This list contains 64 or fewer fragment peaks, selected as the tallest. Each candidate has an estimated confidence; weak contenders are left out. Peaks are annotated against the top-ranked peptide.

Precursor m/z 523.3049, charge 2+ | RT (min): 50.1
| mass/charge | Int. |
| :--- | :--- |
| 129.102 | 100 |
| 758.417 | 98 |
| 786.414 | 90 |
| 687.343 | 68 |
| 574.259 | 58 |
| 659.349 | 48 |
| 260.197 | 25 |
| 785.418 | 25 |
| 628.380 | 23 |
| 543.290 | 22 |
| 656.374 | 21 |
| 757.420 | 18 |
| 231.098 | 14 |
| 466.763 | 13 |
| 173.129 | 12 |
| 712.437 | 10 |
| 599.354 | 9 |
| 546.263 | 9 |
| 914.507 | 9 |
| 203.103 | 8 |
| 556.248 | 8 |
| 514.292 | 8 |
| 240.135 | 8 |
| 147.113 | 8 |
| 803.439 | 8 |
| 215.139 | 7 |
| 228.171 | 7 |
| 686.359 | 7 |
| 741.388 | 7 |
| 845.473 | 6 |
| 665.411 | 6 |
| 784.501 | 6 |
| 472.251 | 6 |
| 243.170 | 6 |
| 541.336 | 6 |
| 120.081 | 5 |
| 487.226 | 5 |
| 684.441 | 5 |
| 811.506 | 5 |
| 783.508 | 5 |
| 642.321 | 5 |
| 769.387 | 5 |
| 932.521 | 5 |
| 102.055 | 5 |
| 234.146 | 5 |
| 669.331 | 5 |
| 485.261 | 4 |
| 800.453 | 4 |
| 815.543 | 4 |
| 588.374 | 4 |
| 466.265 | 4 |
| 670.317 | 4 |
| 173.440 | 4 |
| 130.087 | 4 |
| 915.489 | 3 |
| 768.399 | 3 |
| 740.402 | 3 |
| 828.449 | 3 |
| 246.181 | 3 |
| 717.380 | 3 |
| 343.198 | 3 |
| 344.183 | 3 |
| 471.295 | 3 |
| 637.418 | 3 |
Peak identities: 102.055 -> imm E | 243.170 -> y2-17 | 260.197 -> y2 | 487.226 -> b4 | 546.263 -> a5 | 556.248 -> b5-18 | 574.259 -> b5 | 659.349 -> a6 | 669.331 -> b6-18 | 670.317 -> b6-17 | 687.343 -> b6 | 758.417 -> a7 | 768.399 -> b7-18 | 769.387 -> b7-17 | 786.414 -> b7 | 914.507 -> b8
Top hit: RESNSIVKI
Confidence in the match: very high
Theoretical neutral mass: 1044.5928 Da
Precursor mass error: +2.4 ppm
Matched intensity: 49%
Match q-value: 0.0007
Protein match: Coatomer subunit beta' (COPB2, P35606)
Precursor neutral mass: 1044.595 Da
Residues the ladder does not order: R1-N4

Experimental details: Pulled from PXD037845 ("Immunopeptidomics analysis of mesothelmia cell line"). Sample organism: Homo sapiens. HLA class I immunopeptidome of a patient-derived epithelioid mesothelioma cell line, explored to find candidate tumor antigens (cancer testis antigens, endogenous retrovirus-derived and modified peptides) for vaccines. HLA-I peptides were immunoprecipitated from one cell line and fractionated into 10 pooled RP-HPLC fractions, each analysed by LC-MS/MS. Prep note: protease digestion skipped. Instrument | Orbitrap Fusion.